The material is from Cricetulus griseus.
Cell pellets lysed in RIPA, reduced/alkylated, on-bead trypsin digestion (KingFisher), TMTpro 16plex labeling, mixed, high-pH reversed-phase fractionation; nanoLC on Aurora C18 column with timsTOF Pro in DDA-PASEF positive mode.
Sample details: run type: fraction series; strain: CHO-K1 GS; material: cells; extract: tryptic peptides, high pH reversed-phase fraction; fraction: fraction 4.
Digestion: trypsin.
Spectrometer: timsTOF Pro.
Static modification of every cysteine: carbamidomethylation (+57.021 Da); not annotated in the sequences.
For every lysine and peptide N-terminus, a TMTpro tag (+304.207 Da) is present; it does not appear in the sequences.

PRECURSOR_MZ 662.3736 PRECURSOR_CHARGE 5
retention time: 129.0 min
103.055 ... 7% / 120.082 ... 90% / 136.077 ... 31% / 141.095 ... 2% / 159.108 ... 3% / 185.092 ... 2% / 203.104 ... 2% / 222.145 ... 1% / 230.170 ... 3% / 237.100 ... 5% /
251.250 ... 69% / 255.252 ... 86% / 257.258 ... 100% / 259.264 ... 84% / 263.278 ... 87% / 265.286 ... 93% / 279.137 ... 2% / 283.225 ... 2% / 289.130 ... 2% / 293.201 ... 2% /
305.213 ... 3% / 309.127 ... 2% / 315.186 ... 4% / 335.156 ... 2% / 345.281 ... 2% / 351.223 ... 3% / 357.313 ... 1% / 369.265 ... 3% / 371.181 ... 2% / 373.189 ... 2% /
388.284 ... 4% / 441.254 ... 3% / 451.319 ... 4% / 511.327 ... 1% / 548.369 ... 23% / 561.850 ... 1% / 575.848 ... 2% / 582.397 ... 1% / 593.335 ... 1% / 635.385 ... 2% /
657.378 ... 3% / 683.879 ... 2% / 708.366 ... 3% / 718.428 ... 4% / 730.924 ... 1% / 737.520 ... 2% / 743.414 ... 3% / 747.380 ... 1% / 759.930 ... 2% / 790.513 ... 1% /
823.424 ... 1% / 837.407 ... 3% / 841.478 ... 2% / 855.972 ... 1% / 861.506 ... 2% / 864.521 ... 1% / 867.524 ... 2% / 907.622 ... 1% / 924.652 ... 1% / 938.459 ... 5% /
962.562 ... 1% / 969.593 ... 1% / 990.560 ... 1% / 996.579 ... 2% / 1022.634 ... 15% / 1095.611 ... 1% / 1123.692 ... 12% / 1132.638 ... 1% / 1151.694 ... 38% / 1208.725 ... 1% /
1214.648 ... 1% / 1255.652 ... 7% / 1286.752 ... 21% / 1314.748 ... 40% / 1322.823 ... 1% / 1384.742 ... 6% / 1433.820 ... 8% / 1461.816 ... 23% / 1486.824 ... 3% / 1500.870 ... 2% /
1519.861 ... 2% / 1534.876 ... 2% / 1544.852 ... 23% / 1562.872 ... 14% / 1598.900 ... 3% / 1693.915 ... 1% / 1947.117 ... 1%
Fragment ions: [(451.319, "y1+"), (548.369, "y2+"), (743.414, "y7++"), (1598.900, "y8+"), (737.520, "b1+"), (369.265, "b1++"), (907.622, "b3+"), (1022.634, "b4+"), (1151.694, "b5+"), (1314.748, "b6+"), (1461.816, "b7+"), (1562.872, "b8+"), (683.879, "y6-H2O++"), (1544.852, "b8-H2O+"), (1123.692, "a5+"), (1286.752, "a6+"), (1433.820, "a7+"), (1534.876, "a8+"), (708.366, "internal CKD"), (823.424, "internal TECK"), (837.407, "internal ECKD"), (120.082, "imm(F)"), (136.077, "imm(Y)"), (305.213, "tag ion")]
Potential peptides:
1. KIGDEYFTFITECKDPK [0.99]
Modifications: only the fixed ones; Chemical formula: C127[13C]28H243N25[15N]8O42S; Backbone bonds with an ion: 11 of 16; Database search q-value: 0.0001; Organism: Cricetulus griseus; Observed mass: 3306.832 Da; Order not fixed by the main ion series: I2-G3, T11-D15